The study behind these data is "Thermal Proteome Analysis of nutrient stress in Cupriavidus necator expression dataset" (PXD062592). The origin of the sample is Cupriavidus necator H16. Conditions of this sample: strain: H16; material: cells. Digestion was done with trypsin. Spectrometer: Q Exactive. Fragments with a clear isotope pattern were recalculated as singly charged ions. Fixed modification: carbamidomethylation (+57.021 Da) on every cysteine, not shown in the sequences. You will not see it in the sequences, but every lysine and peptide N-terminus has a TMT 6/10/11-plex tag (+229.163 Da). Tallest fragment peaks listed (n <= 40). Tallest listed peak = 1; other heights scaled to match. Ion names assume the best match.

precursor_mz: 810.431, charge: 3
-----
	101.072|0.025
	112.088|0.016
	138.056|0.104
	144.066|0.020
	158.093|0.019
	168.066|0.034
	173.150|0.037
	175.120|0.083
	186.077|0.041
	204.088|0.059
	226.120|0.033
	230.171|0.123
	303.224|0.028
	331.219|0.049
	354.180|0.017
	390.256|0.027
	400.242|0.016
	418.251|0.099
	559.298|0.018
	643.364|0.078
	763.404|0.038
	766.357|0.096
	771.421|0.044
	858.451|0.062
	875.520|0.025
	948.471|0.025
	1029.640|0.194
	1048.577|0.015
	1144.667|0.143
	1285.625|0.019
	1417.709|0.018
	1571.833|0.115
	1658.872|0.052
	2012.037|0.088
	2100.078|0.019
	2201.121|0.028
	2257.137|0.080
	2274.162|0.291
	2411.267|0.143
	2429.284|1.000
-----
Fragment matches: 175.120: y1 | 559.298: y4 | 1029.640: y6 | 1144.667: y7 | 1571.833: y11 | 1658.872: y12 | 2012.037: y15 | 331.219: b1 | 418.251: b2 | 643.364: b4 | 771.421: b5 | 858.451: b6 | 1285.625: b10 | 158.093: y1-17 | 400.242: b2-18 | 303.224: a1 | 390.256: a2 | 2429.284: precursor | 354.180: internal PQQ | 101.072: imm Q | 112.088: imm R-17 | 230.171: whole tag
Ranking:
* TSPQQSPSQDDLKQQQR (very high, 99%)
Mods: only the fixed ones; Protein: Malic enzyme (NAD-binding) (maeA, Q0K6Z3); Protein positions: 2-18; Species: Cupriavidus necator; Residues whose order the peaks leave open: P3-Q4, P7-D10, L12-K13